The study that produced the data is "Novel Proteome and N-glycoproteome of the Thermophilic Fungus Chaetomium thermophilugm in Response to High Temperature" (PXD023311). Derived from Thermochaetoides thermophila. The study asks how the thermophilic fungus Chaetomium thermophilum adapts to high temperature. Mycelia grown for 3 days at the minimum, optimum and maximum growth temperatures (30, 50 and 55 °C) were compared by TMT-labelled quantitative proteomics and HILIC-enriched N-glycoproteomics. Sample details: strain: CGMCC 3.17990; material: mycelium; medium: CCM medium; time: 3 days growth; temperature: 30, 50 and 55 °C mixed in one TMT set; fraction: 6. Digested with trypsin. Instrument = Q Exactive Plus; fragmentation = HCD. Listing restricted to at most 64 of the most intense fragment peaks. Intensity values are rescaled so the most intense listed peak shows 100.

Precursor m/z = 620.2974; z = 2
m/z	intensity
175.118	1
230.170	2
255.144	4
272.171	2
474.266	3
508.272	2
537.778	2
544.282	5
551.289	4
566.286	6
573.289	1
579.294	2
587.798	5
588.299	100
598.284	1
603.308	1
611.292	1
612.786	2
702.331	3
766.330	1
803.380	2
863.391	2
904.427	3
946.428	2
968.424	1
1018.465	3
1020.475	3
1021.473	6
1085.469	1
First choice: (+229.16)-M(+15.99)MEETTPR
Assignment confidence: 85%
Alternative assignments: nothing close
Modified residues: a TMT 6/10/11-plex tag on the N-terminus and oxidation on M1; Chemical formula: C47[13C]4H87N12[15N]O18S2; Precursor error: -2.9 ppm; Backbone bonds with an ion: 5 of 7; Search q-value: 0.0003
Matched peaks:
| m/z | ion |
|---|---|
| 175.118 | y1 |
| 272.171 | y2 |
| 474.266 | y4 |
| 603.308 | y5 |
| 863.391 | y7 |
| 766.330 | b4 |
| 968.424 | b6 |
| 255.144 | y2-NH3 |
| 573.289 | b3-CH4SO |
| 702.331 | b4-CH4SO |
| 803.380 | b5-CH4SO |
| 904.427 | b6-CH4SO |
| 588.299 | precursor-CH4SO(2+) |
| 611.292 | precursor-H2O(2+) |
| 230.170 | intact tag |